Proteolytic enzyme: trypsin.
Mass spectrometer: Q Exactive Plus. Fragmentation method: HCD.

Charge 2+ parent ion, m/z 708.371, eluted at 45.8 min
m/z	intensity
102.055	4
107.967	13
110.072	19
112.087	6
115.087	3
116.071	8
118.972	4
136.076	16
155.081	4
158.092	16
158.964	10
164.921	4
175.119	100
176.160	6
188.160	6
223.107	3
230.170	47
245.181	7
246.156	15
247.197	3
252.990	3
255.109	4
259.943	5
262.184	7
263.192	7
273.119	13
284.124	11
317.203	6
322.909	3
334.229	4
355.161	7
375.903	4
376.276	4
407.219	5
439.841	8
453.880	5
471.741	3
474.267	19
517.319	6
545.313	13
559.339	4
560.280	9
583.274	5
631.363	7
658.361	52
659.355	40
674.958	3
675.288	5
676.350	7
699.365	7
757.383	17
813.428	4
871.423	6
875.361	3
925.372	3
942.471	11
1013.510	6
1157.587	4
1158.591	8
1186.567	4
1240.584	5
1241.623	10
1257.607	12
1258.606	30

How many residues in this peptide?
10 residues in total.

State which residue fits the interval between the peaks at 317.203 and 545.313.
Gap 228.110: lysine (K) with succinylation, residue mass 228.111.

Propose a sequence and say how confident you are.
1) (tmt)-SK(succ)NPGEALDR: 0.90

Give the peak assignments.
| m/z | ion |
|---|---|
| 102.06 | imm. E |
| 112.09 | imm. R-NH3 |
| 155.08 | int(PG) |
| 158.09 | y1-NH3 |
| 175.12 | y1 |
| 230.17 | tag ion |
| 273.12 | y2-NH3 |
| 284.12 | int(PGE) |
| 317.20 | b1 |
| 355.16 | int(PGEA) |
| 407.22 | b5²⁺ |
| 471.74 | b6²⁺ |
| 474.27 | y4 |
| 517.32 | a2 |
| 545.31 | b2 |
| 583.27 | int(PGEALD) |
| 631.36 | a3 |
| 659.36 | b3 |
| 699.37 | precursor-H2O²⁺ |
| 757.38 | y7 |
| 813.43 | b5 |
| 871.42 | y8 |
| 942.47 | b6 |
| 1013.51 | b7 |
| 1241.62 | b9 |

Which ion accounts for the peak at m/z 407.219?
Ion b5²⁺ is the peak at m/z 407.219: the first 5 residues (SKNPG), charge 2+.

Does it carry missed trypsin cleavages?
Count: 0.

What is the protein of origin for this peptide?
Phosphatidylinositol 4,5-bisphosphate 3-kinase catalytic subunit delta isoform (Pik3cd, O35904), residues 860 to 869 (other genes whose proteins hold it: 1).

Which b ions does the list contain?
b1, b2, b3, b5, b6, b7 and b9.